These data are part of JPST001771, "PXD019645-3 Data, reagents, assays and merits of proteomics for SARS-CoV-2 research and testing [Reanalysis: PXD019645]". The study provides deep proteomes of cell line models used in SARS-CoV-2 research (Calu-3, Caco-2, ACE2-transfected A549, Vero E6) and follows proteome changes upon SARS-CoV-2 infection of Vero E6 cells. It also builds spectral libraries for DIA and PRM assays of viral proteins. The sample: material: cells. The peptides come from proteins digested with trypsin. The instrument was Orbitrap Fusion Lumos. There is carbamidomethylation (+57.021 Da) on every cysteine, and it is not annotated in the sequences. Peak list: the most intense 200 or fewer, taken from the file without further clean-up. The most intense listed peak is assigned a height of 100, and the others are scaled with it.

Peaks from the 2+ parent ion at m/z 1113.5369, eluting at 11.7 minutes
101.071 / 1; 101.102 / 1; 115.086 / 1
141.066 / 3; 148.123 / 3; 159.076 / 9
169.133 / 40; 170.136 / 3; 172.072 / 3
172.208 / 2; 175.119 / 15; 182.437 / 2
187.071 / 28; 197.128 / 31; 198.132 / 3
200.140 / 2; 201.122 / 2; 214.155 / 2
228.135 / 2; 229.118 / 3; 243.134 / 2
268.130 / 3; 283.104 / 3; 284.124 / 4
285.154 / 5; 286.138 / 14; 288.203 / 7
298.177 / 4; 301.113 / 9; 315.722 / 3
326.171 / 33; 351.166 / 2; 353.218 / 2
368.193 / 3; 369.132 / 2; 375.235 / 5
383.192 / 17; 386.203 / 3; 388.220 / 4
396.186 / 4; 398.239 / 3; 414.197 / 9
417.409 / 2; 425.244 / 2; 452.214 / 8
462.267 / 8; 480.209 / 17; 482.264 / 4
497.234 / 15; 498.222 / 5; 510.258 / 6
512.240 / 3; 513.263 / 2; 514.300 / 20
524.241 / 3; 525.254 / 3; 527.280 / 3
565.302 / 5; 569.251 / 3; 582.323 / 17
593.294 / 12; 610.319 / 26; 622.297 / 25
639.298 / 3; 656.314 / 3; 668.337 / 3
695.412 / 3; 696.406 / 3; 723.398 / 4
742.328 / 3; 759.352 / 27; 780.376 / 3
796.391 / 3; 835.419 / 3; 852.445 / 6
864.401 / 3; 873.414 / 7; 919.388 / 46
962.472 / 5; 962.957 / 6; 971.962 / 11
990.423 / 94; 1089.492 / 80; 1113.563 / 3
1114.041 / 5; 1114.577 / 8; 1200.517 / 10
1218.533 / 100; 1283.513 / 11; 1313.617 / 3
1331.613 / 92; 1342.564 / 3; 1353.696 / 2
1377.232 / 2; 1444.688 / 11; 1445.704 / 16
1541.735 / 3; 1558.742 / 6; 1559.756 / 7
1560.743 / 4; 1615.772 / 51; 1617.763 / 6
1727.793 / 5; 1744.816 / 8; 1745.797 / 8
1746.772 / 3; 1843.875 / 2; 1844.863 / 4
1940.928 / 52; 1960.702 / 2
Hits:
  GEVPVEGNLLEVACHCSSLR, probability 99%
Modifications: only the fixed ones
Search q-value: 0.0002
Fragment matches:
159.08	a2
169.13	int. VP-28
170.14	int. VP-28 iso1
172.07	int. GN
175.12	y1
187.07	b2
197.13	int. VP
198.13	int. VP iso1
200.14	int. NL-28
201.12	int. SL
228.14	int. NL
229.12	int. EV
243.13	int. LE
268.13	b3-18
283.10	int. EGN-18
285.15	int. GNL
286.14	b3
288.20	y2
301.11	int. EGN
326.17	int. EVP
369.13	int. ACH
375.24	y3
383.19	b4
398.24	int. GNLL
414.20	int. EGNL
462.27	y4
482.26	b5
497.23	int. PVEGN
593.29	b6-18
610.32	int. PVEGNL
622.30	y5
742.33	y6-17
759.35	y6
864.40	y15-17^2
919.39	y7
990.42	y8
1089.49	y9
1200.52	y10-18
1218.53	y10
1313.62	y11-18
1331.61	y11
1444.69	y12
1541.74	y13-17
1558.74	y13
1559.76	y13 iso1
1615.77	y14
1727.79	y15-17
1744.82	y15
1746.77	b16-18
1843.88	y16
1844.86	y16 iso1
1940.93	y17